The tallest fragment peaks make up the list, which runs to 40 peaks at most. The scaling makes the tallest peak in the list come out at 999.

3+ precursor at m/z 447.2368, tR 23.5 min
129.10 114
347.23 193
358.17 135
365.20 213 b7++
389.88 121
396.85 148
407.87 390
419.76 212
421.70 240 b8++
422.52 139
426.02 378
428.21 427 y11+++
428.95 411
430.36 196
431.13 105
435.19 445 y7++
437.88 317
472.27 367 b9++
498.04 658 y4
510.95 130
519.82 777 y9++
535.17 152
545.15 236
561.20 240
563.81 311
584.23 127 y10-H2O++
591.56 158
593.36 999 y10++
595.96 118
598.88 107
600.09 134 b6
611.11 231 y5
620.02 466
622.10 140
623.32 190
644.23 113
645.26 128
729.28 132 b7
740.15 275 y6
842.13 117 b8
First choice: GPM[Oxidation]GLKELTSYK
Estimated probability: 99%
Next best: none
Modifications: oxidation on M3
Molecular formula: C59H98N14O19S
Calculated mass: 1338.6853 Da
Precursor error: +2.4 ppm
Matched intensity: 49%
Bond coverage: 8 of 11
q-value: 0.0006
Source protein: Gamma-glutamyl phosphate reductase (proA, A0A2T5IFT1)
Position in protein: 394-405
Stretches of unproven order: G4-L5, S10-K12

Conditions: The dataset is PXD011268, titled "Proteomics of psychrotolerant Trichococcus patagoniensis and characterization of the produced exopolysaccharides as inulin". Organism of origin: Trichococcus patagoniensis. Experimental condition: strain: DSM 18806T; material: cells; treatment: growth at 0 °C; extract: French press lysate, in-gel tryptic digest; fraction: gel slice c. Proteins were subjected to digestion with trypsin. Instrument = LTQ Orbitrap; fragmentation = CID. Fragment tolerance: 0.5 m/z.